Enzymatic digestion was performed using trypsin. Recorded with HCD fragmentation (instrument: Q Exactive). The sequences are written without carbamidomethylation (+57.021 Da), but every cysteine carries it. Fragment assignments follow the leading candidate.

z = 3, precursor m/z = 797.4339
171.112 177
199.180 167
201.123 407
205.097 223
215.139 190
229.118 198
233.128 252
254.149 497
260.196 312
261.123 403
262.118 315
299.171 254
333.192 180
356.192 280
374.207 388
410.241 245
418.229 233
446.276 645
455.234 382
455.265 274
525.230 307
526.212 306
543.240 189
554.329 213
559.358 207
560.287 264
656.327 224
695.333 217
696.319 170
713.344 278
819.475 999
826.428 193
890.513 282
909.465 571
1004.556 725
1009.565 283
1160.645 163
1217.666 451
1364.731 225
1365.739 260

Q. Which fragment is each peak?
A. 260.20 is y2 +LK | 446.28 is y3 +W | 559.36 is y4 +I | 819.48 is y6 +PY | 410.24 is y6(2+) | 890.51 is y7 +A | 1004.56 is y8 +N | 1160.65 is y10 +GV | 1217.67 is y11 +G | 1364.73 is y12 +F | 299.17 is b3 +QGL | 543.24 is b5 +ED | 656.33 is b6 +I | 713.34 is b7 +G | 826.43 is b8 +L | 525.23 is b5-H2O | 526.21 is b5-NH3 | 695.33 is b7-H2O | 696.32 is b7-NH3 | 909.47 is b9-H2O | 171.11 is int GL | 201.12 is int TV | 205.10 is int FG | 215.14 is int LT | 229.12 is int DI | 233.13 is int PY-CO | 261.12 is int PY | 262.12 is int FGG | 374.21 is int PYI | 560.29 is int PYIW | 1365.74 is y12 M+1

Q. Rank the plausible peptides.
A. QGLEDIGLTVFGGVNAPYIWLK
Assignment confidence: 0.99

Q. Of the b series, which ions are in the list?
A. b3, b5, b6, b7 and b8.

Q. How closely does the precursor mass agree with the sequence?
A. +4.9 ppm, based on a calculated m/z of 797.4300.

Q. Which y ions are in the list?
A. y2, y3, y4, y6, y7, y8, y10, y11 and y12.